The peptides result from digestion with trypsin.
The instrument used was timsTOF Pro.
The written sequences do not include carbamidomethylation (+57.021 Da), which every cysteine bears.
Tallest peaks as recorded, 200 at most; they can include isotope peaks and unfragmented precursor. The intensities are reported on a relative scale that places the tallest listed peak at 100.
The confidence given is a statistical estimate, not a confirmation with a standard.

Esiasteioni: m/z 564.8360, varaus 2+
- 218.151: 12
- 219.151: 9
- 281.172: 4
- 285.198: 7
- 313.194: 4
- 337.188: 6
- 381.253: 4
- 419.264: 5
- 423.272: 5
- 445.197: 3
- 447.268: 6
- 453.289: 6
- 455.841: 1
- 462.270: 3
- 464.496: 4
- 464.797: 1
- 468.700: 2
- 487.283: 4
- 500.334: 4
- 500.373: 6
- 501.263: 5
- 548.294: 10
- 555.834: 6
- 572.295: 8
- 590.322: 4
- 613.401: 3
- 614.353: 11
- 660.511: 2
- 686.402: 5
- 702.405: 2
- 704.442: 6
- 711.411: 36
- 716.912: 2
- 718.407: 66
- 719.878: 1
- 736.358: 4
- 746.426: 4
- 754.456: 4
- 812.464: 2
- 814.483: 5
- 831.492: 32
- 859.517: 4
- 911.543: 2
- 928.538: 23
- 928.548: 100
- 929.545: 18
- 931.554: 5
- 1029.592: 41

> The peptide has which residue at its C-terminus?
K = lysine.

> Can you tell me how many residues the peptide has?
Peptide length = 11 residues.

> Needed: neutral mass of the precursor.
Using (m/z − 1.00728) × 2, the mass is 1127.657 Da.

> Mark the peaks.
y2 218.151, y5 548.294, parent-H2O++ 555.834, y7 718.407, y8 831.492, y9 928.548, y9 13C 929.545, y10 1029.592

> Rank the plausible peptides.
1. VTPLGISKDAK (confidence 99%)